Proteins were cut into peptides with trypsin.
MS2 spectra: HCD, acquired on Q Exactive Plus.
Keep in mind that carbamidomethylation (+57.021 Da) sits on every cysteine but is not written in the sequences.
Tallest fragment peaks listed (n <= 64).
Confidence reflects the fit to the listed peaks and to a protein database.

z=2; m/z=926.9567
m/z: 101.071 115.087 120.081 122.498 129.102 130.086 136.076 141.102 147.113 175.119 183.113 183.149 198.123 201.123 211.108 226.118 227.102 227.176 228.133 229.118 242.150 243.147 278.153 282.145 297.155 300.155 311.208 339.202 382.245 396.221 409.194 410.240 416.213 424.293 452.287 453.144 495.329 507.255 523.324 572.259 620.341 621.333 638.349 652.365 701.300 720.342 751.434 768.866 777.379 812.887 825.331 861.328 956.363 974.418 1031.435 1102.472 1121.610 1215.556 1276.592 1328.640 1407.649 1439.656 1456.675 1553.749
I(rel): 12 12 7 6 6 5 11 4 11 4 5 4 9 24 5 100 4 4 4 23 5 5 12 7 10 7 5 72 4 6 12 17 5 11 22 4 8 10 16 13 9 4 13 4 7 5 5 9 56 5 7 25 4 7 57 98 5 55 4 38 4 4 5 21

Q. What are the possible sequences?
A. {"EVAPQLIAGICEYMMK": "firm, 99%"}

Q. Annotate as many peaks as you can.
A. Q immonium (101.071); y1-18 (129.102); y1-17 (130.086); Y immonium (136.076); y1 (147.113); internal PQ-28 (198.123); a2 (201.123); b2-18 (211.108); internal PQ (226.118); internal LI (227.176); b2 (229.118); internal QL (242.150); y2 (278.153); b3-18 (282.145); internal APQ (297.155); b3 (300.155); internal PQL (339.202); internal VAPQ (396.221); y3 (409.194); internal APQL (410.240); internal PQLI (452.287); internal CEY (453.144); b5-18 (507.255); internal PQLIA (523.324); y4 (572.259); b6-18 (620.341); b6 (638.349); y5 (701.300); y12-17^2 (720.342); b7 (751.434); y13-17^2 (768.866); y13^2 (777.379); y6 (861.328); y7 (974.418); y8 (1031.435); y9 (1102.472); y10 (1215.556); y11 (1328.640); y13 (1553.749)

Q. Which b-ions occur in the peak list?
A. b2, b3, b6 and b7.

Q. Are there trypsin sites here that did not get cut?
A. Missed cleavages: none.

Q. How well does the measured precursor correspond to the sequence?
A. The deviation from the calculated m/z of 926.9539 is +3.0 ppm.